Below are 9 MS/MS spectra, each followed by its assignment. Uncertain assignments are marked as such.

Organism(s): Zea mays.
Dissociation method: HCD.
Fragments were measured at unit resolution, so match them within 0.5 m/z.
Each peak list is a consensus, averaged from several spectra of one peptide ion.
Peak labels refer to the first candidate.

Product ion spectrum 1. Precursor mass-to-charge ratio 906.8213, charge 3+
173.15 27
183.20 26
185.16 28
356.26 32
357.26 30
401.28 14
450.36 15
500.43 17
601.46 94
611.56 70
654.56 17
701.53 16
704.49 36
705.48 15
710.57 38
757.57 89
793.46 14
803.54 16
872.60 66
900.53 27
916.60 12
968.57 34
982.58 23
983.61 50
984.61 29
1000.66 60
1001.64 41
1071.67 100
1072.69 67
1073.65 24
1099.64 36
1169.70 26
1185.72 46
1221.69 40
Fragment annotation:
1071.67	y11
601.46	y6
757.57	y8
611.56	b12^2
1072.69	y11 M+1
872.60	y9
1000.66	y10
983.61	y10-17 or y20^2
1001.64	y10 M+1
1221.69	b12
968.57	b9
356.26	y3-18
982.58	y10-18
500.43	b5-18
401.28	b4-18
Top hit: TM[Oxidation]GIVPHTDPGVLTVLAQDGVGGLQVK - fairly confident, 90%

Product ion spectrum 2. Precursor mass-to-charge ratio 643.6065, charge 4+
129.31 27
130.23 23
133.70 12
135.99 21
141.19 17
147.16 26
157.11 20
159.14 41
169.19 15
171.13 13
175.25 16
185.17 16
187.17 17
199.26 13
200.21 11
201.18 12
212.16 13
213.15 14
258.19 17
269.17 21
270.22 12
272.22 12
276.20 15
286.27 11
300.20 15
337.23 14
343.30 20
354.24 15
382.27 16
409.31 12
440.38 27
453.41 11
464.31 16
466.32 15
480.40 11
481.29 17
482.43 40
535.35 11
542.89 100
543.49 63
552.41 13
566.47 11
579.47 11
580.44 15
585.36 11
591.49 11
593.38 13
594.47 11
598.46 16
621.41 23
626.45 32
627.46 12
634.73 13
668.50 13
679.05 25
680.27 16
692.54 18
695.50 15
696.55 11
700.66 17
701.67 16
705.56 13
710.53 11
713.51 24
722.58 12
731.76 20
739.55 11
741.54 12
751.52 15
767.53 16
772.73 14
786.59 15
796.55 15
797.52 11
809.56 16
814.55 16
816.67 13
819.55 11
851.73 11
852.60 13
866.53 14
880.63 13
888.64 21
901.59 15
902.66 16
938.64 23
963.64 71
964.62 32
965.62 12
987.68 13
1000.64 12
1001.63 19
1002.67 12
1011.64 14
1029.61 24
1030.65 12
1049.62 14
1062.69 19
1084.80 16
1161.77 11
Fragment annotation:
963.64	y9
159.14	immonium W
482.43	y9^2
964.62	y9 M+1
626.45	b5
440.38	b4
147.16	y1
1029.61	b9
713.51	b6
343.30	y3
1062.69	y10
1001.63	a9
814.55	b7
598.46	a5
695.50	b6-18
751.52	y7
901.59	b8
866.53	y8
1011.64	b9-18
593.38	y5
1030.65	b9 M+1
627.46	b5 M+1
1161.77	y11
480.40	y4
Top hit: RLGIWSTSQPNGLVVPDASLHPVK - confident, 99%

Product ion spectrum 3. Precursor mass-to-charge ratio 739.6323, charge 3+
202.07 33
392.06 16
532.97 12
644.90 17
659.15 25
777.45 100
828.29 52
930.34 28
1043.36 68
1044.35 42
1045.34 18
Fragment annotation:
777.45	y15^2
1043.36	y10
828.29	y8
1044.35	y10 M+1
202.07	b3
644.90	b14^2
Top hit: SGGGGGYQSNN[Deamidated]GHNTSSGSYDGR - tentative, 40%; alternatively SGGGGGYQSN[Deamidated]NGHNTSSGSYDGR - doubtful, 10%; alternatively SGGGGGYQSNNGHN[Deamidated]TSSGSYDGR - doubtful, 5%
The fragments leave the site open.

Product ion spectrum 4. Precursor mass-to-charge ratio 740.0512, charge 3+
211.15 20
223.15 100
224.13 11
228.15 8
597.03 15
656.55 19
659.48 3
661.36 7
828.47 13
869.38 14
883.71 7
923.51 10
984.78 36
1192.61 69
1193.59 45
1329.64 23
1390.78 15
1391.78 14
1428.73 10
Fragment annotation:
223.15	a2
1192.61	y10
1193.59	y10 M+1
984.78	y17^2
1329.64	y11
656.55	y11-18^2
597.03	y10^2
869.38	y7
1428.73	y12
883.71	y15-18^2
659.48	b6-18
Top hit: SYSPELIVHPILEESYSVR - fairly confident, 90%

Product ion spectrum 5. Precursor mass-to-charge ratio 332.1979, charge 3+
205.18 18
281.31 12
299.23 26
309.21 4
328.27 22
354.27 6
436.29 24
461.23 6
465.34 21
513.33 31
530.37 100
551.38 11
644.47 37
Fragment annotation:
530.37	y5
328.27	y3-17
465.34	b4
281.31	b5-18^2
Top hit: TLHINAVAR - tentative, 60%

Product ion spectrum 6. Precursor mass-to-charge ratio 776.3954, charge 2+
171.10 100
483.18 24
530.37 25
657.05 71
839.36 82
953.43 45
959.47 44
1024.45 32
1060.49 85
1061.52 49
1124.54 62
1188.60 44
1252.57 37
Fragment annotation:
171.10	b2
839.36	y6
1124.54	y9
1252.57	y11
Top hit: VAEGATALFM[Oxidation]EQLR - fairly confident, 90%

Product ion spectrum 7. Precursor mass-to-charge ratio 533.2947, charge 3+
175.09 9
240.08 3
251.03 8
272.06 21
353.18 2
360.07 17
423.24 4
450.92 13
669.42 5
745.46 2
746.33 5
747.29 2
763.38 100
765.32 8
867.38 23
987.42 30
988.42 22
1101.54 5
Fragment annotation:
763.38	y7
987.42	y9
988.42	y9 M+1
272.06	b3
450.92	y8^2
175.09	y1
746.33	y7-17
747.29	y7-17 M+1
745.46	y7-18
Top hit: VDGLLISHPGLASYR - fairly confident, 90%

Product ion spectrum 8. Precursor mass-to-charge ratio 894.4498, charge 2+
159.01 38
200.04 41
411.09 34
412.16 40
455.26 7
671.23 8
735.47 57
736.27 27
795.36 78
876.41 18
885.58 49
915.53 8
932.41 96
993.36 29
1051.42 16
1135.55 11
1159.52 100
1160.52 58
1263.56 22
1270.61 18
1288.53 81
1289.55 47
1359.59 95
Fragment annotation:
1159.52	y11
932.41	y8
1359.59	y13
1288.53	y12
795.36	y7
1160.52	y11 M+1
735.47	y14-18^2
885.58	precursor-18^2
1289.55	y12 M+1
412.16	b5-17
159.01	b2
411.09	b5-18
993.36	b11
1270.61	y12-18
1135.55	a13
671.23	y13-18^2
915.53	y8-17
Top hit: TGAAQAEGGIHGLVSYEK - fairly confident, 90%

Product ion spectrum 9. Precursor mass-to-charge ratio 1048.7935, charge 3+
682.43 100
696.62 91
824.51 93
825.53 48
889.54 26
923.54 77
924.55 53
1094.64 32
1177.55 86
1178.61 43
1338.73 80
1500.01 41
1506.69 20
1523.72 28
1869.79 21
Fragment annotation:
682.43	b6
824.51	b8
696.62	y13^2
1177.55	y11
923.54	b9
924.55	b9 M+1
825.53	b8 M+1
1178.61	y11 M+1
1500.01	b29^2
1523.72	b15
1506.69	y14
Top hit: SPRPEDAAVAVEDGEDDDVC[Carbamidomethyl]EAERDAAAGK - fairly confident, 90%